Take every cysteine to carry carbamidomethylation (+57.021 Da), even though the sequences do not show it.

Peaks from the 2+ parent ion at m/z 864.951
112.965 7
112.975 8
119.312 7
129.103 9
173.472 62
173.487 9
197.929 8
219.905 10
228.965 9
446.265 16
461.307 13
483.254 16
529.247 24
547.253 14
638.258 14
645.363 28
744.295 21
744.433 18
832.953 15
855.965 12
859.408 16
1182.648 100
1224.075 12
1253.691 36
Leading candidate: GTGLM(ox)APNNIVAQGIEK
Posterior probability: 0.90
Mods: oxidation on M5 | Chemical formula: C73H125N21O25S | Matched intensity: 56% | Bond coverage: 5 of 16 | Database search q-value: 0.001 | Protein: Fatty acid synthase subunit alpha (fas2, B6K892) | Position in protein: 829-845 | Species: Schizosaccharomyces japonicus | Neutral mass: 1727.887 Da
Ions assigned: 1182.648 y_11, 1253.691 y_12, 645.363 y_6, 529.247 b_6-H2O, 744.433 y_7, 446.265 y_4, 832.953 precursor-CH4SO^2, 547.253 b_6, 855.965 precursor-H2O^2, 129.103 y_1-H2O

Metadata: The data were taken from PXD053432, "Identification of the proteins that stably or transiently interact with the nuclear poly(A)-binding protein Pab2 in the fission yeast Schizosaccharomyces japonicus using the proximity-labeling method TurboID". The material is from Schizosaccharomyces japonicus. Conditions of this sample: material: vegetative cells; genotype: parental strain (untagged); treatment: no bait (parental control); extract: streptavidin enrichment of biotinylated proteins. Peptides were produced with trypsin as the protease. Which instrument and fragmentation? Orbitrap Fusion and HCD.